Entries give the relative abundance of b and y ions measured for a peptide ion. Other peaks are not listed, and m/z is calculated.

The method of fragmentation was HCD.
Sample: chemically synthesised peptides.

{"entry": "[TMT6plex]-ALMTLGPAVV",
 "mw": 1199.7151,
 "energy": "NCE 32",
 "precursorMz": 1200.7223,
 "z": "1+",
 "peak_list": [[217.155, 2, "y_2"], [301.207, 25, "b_1"], [385.245, 6, "y_4"], [414.291, 44, "b_2"], [442.266, 3, "y_5"], [545.332, 59, "b_3"], [555.350, 1, "y_6"], [646.380, 100, "b_4"], [656.398, 1, "y_7"], [759.464, 67, "b_5"], [816.485, 73, "b_6"], [913.538, 3, "b_7"], [984.575, 25, "b_8"], [1083.643, 17, "b_9"]]}

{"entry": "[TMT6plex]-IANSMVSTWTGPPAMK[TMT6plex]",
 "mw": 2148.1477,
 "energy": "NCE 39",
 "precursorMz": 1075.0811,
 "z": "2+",
 "peak_list": [[343.254, 81, "b_1"], [376.276, 88, "y_1"], [414.291, 49, "b_2"], [507.316, 48, "y_2"], [528.334, 45, "b_3"], [578.353, 11, "y_3"], [615.366, 63, "b_4"], [675.406, 45, "y_4"], [746.407, 78, "b_5"], [772.459, 100, "y_5"], [829.480, 89, "y_6"], [845.475, 56, "b_6"], [930.528, 40, "y_7"], [932.507, 30, "b_7"], [1033.555, 22, "b_8"], [1116.607, 19, "y_8"], [1217.655, 10, "y_9"], [1219.634, 9, "b_9"], [1304.687, 18, "y_10"], [1320.682, 11, "b_10"], [1377.703, 10, "b_11"], [1403.755, 6, "y_11"], [1534.796, 2, "y_12"], [1621.828, 1, "y_13"], [1806.908, 1, "y_15"]]}

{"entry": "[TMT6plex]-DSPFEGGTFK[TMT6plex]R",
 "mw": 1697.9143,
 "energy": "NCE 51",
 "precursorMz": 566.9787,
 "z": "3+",
 "peak_list": [[175.119, 46, "y_1"], [266.692, 1, "y_2²⁺"], [345.197, 68, "b_1"], [432.229, 100, "b_2"], [447.772, 4, "y_6²⁺"], [512.293, 2, "y_7²⁺"], [529.282, 6, "b_3"], [532.377, 2, "y_2"], [585.827, 2, "y_8²⁺"], [634.353, 2, "y_9²⁺"], [676.350, 16, "b_4"], [679.445, 2, "y_3"], [805.393, 6, "b_5"], [837.514, 1, "y_5"], [862.414, 4, "b_6"], [894.536, 7, "y_6"], [919.436, 5, "b_7"], [1020.484, 1, "b_8"], [1023.578, 2, "y_7"], [1170.647, 4, "y_8"], [1267.700, 1, "y_9"]]}

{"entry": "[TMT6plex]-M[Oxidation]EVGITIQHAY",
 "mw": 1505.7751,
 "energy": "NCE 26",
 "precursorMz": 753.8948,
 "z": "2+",
 "peak_list": [[182.081, 1, "y_1"], [390.177, 39, "y_3"], [506.248, 3, "b_2"], [518.236, 10, "y_4"], [605.317, 7, "b_3"], [627.839, 77, "b_9²⁺"], [662.338, 4, "b_4"], [663.358, 100, "b_10²⁺"], [732.367, 8, "y_6"], [775.422, 21, "b_5"], [876.470, 25, "b_6"], [902.473, 4, "y_8"], [989.554, 26, "b_7"], [1001.541, 2, "y_9"], [1117.612, 83, "b_8"]]}

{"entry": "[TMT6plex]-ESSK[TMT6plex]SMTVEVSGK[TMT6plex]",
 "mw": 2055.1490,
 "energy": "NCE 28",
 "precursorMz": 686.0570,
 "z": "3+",
 "peak_list": [[260.668, 2, "y_3²⁺"], [359.213, 10, "b_1"], [376.276, 8, "y_1"], [433.297, 22, "y_2"], [445.771, 6, "b_4²⁺"], [489.287, 9, "b_5²⁺"], [520.329, 49, "y_3"], [533.277, 2, "b_3"], [540.302, 2, "y_8²⁺"], [554.807, 29, "b_6²⁺"], [583.818, 2, "y_9²⁺"], [605.331, 48, "b_7²⁺"], [619.398, 35, "y_4"], [654.865, 60, "b_8²⁺"], [719.387, 100, "b_9²⁺"], [748.440, 31, "y_5"], [768.921, 55, "b_10²⁺"], [805.963, 5, "y_11²⁺"], [812.437, 22, "b_11²⁺"], [840.948, 4, "b_12²⁺"], [847.509, 10, "y_6"], [849.479, 13, "y_12²⁺"], [948.556, 9, "y_7"], [1079.597, 2, "y_8"], [1166.629, 2, "y_9"]]}

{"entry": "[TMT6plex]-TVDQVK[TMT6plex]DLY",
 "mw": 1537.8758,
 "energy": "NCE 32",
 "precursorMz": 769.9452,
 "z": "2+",
 "peak_list": [[331.218, 12, "b_1"], [430.286, 7, "b_2"], [545.313, 40, "b_3"], [565.353, 11, "b_6²⁺"], [622.866, 100, "b_7²⁺"], [673.372, 11, "b_4"], [679.408, 28, "b_8²⁺"], [767.450, 16, "y_4"], [772.440, 13, "b_5"], [866.518, 6, "y_5"], [994.577, 25, "y_6"], [1109.604, 12, "y_7"], [1208.672, 12, "y_8"]]}

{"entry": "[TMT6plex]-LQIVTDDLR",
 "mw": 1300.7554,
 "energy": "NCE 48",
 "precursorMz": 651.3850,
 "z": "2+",
 "peak_list": [[175.119, 92, "y_1"], [288.203, 100, "y_2"], [343.254, 46, "b_1"], [403.230, 7, "y_3"], [471.313, 65, "b_2"], [518.257, 1, "y_4"], [584.397, 14, "b_3"], [619.305, 1, "y_5"], [683.465, 3, "b_4"], [718.373, 1, "y_6"], [899.540, 1, "b_6"]]}